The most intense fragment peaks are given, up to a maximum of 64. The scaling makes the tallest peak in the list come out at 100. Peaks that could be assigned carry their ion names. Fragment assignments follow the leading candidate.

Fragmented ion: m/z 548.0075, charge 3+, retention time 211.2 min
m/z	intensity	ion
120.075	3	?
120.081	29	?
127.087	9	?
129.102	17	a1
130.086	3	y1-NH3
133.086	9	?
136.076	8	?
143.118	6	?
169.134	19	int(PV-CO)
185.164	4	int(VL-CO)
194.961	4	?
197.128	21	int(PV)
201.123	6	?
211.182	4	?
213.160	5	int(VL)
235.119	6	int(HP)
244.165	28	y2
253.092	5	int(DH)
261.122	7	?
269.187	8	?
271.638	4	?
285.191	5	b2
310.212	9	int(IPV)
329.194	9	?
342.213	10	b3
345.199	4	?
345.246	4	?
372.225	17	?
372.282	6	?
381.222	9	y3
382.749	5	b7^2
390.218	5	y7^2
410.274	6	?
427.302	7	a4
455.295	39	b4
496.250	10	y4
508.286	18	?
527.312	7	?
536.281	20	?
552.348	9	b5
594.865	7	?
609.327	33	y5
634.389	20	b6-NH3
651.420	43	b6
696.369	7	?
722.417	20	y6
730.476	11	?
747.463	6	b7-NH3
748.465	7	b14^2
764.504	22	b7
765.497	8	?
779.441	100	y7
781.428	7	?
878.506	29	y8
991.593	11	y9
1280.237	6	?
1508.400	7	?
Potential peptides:
* [Carbamyl]-LKGIPVLVGLLDHPK, probability 0.99
PTMs: carbamylation on the N-terminus | Formula: C77H132N20O19 | Calculated monoisotopic mass: 1640.9978 Da | Cleavages seen: 13 of 14 | Source protein: Catenin delta-1 (CTNND1, O60716) | Protein positions: 407-421 | Neutral mass: 1641.001 Da | Order taken from the database: L1-K2

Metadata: The sample was taken from Homo sapiens. Sample conditions: strain: LoVo. Proteins were cut into peptides with trypsin. MS/MS fragmentation: HCD.